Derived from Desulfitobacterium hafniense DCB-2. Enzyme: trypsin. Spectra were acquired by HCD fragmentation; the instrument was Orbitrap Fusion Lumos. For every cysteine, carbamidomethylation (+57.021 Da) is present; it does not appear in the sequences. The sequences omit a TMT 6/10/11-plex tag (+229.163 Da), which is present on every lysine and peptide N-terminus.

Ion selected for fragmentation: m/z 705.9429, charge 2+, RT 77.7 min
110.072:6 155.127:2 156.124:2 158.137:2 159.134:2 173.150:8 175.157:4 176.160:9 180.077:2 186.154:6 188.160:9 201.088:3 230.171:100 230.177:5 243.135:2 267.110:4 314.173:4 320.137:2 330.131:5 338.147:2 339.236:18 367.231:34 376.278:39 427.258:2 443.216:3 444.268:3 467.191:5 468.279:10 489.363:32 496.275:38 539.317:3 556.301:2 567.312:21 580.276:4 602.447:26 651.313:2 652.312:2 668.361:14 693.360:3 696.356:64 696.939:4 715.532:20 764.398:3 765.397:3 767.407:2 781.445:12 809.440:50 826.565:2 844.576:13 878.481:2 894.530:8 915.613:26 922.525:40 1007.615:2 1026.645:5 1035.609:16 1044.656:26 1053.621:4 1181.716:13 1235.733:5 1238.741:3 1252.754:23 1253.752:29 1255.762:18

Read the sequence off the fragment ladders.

The precursor at m/z 705.9429 with charge 2+ has a neutral mass of 1409.871 Da.

y ladder, starting at 19.018 for water plus a proton, read from the C-terminus:
y1 376.278: +357.260 = K(+229.16)
y2 489.363: +113.085 = L/I
y3 602.447: +113.084 = L/I
y4 715.532: +113.085 = L/I
y5 844.576: +129.044 = E
y6 915.613: +71.037 = A
y7 1044.656: +129.043 = E
From the last y ion to the intact peptide (MH+): 366.22 = H with the terminal +229.16

b series | from N-terminus | start H+ (1.007):
b1 367.231: +366.224 = H with the terminal +229.16
b2 496.275: +129.044 = E
b3 567.312: +71.037 = A
b4 696.356: +129.044 = E
b5 809.440: +113.084 = L/I
b6 922.525: +113.085 = L/I
b7 1035.609: +113.084 = L/I
Spacing between the final b ion and MH+ minus water: 357.26 = K(+229.16)

Answer: the peptide is HEAELLLK, with calculated mass 1409.865 Da. The ladders do not distinguish L from I.

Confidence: 99%
Assigned peaks:
y1 +K	376.278
y2 +L	489.363
y3 +L	602.447
y4 +L	715.532
y5 +E	844.576
y6 +A	915.613
y7 +E	1044.656
b1 +H	367.231
b2 +E	496.275
b3 +A	567.312
b4 +E	696.356
b5 +L	809.440
b6 +L	922.525
b7 +L	1035.609
y5-H2O	826.565
y7-H2O	1026.645
a1	339.236
a2	468.279
a3	539.317
a4	668.361
a5	781.445
a6	894.530
a7	1007.615
parent-H2O 2+	696.939
internal EA	201.088
internal EL	243.135
internal AEL	314.173
internal EAE	330.131
internal AELL	427.258
internal EAEL	443.216
imm H	110.072
cleaved tag	230.171